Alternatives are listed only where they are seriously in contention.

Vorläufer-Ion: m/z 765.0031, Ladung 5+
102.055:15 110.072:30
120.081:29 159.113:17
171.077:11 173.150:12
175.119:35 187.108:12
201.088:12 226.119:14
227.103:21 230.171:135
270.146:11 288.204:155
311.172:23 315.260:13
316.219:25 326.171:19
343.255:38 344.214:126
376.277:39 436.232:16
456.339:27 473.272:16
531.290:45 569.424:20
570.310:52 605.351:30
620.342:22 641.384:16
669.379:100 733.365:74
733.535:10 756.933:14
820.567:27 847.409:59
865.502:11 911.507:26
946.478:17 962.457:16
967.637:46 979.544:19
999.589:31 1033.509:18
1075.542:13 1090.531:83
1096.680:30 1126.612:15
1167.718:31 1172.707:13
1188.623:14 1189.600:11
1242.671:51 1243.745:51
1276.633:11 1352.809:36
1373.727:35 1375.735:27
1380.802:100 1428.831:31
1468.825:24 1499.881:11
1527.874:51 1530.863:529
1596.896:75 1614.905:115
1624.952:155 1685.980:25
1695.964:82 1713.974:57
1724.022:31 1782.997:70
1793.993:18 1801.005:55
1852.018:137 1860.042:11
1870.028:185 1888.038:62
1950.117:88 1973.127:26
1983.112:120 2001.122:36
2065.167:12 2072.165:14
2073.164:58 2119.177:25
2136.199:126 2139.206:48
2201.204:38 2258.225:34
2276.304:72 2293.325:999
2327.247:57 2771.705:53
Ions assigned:
ion	m/z
y1 +R	175.119
y3 +NF	436.232
y6 +PAE	733.365
y7 +N	847.409
y8 +V	946.478
y9 +S	1033.509
y10 +G	1090.531
y11 +V	1189.600
y12 +S	1276.633
b1 +(tmt)-L	343.255
b7	1172.707
b8 +A	1243.745
b9 +H	1380.802
b10 +F	1527.874
b11 +S	1614.905
b12 +V	1713.974
b13 +S	1801.005
b14 +S	1888.038
b15 +L	2001.122
b16 +A	2072.165
b17 +E	2201.204
b18 +G	2258.225
b11-H2O	1596.896
b12-H2O	1695.964
b13-H2O	1782.997
b14-H2O	1870.028
b15-H2O	1983.112
b19-H2O	2327.247
a1	315.260
a9	1352.809
a10	1499.881
a12	1685.980
a14	1860.042
a15	1973.127
internal-VNP	311.172
immonium E	102.055
immonium H	110.072
immonium F	120.081
tag ion	230.171
Assignment: (tmt)-LK(tmt)TEQGGAHFSVSSLAEGSVTSVGSVNPAENFR
Confidence in the match: high, 99%
Alternative assignments: n/a
Molecular formula: C160[13C]8H268N44[15N]2O55
Calculated mass: 3819.9797 Da
Precursor error: -0.2 ppm
Explained intensity: 35%
Bonds covered: 22 of 32
Protein: X-ray repair cross-complementing protein 5 (XRCC5, P13010)
Protein's organism: Homo sapiens

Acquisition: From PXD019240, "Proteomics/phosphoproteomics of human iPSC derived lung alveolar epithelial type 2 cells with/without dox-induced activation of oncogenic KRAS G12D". organism=Homo sapiens. Experimental condition: strain: iPSC line with NKX2-1 GFP and SFTPC tdTomato reporters; material: iPSC-derived alveolar epithelial type 2 cells; genotype: doxycycline-inducible KRAS G12D in AAVS1; extract: whole proteome; tmt mix: doxycycline vs vehicle. The sample was digested using trypsin. The instrument used was Q Exactive HF-X. Processing: isotope clusters collapsed and converted to charge 1; other peaks left as measured.